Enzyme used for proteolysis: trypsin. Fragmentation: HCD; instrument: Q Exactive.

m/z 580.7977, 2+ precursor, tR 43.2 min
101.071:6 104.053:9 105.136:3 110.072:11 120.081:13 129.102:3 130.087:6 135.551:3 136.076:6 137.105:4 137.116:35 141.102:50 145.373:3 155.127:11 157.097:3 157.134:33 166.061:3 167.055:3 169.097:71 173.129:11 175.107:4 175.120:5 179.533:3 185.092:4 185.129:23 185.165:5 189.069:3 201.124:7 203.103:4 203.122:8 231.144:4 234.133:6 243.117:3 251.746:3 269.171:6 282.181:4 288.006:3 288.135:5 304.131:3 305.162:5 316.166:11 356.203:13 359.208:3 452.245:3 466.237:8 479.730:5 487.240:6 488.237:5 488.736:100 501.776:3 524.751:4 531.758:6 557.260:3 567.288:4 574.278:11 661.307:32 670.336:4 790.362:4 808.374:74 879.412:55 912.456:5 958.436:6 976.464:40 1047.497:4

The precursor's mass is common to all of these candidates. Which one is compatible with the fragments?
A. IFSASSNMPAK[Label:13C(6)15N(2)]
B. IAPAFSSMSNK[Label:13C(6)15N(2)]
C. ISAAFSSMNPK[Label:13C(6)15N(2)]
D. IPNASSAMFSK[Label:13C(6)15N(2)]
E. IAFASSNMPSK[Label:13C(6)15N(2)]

B

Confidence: very high, 99%
Ion assignments: 104.053: imm(M); 120.081: imm(F); 137.116: y(1)-H2O; 141.102: internal AP-CO; 155.127: y(1); 157.134: a(2); 169.097: internal AP; 185.129: b(2); 269.171: y(2); 282.181: b(3); 316.166: internal PAF; 356.203: y(3); 479.730: y(9)-H2O^2; 487.240: y(4); 488.736: y(9)^2; 574.278: y(5); 661.307: y(6); 790.362: y(7)-H2O; 808.374: y(7); 879.412: y(8); 976.464: y(9); 1047.497: y(10)